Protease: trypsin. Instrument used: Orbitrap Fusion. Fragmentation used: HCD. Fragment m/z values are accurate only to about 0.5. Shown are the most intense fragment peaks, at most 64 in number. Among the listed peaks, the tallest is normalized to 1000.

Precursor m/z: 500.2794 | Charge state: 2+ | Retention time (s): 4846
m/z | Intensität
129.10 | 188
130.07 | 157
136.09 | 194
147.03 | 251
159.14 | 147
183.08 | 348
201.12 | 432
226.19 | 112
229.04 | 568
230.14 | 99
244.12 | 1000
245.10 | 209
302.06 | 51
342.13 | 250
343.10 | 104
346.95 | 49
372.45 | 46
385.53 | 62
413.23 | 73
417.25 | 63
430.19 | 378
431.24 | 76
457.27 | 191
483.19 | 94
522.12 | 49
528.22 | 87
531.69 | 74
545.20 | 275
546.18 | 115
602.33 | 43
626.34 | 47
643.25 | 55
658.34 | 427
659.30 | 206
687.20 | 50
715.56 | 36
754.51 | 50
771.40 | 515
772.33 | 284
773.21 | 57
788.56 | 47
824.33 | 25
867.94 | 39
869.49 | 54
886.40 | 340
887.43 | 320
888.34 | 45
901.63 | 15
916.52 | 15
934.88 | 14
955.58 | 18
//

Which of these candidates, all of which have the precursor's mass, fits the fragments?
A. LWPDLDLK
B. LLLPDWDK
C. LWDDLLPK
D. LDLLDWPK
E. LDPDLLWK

Option D.

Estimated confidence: near certain
Assignments: y1-H2O 129.10 | y1 147.03 | imm(W) 159.14 | a2 201.12 | y2-H2O 226.19 | b2 229.04 | y2 244.12 | b3 342.13 | y3-NH3 413.23 | y3 430.19 | y3 M+1 431.24 | y4-NH3 528.22 | y4 545.20 | y4 M+1 546.18 | y5 658.34 | y5 M+1 659.30 | y6 771.40 | y6 M+1 772.33 | y7-NH3 869.49 | y7 886.40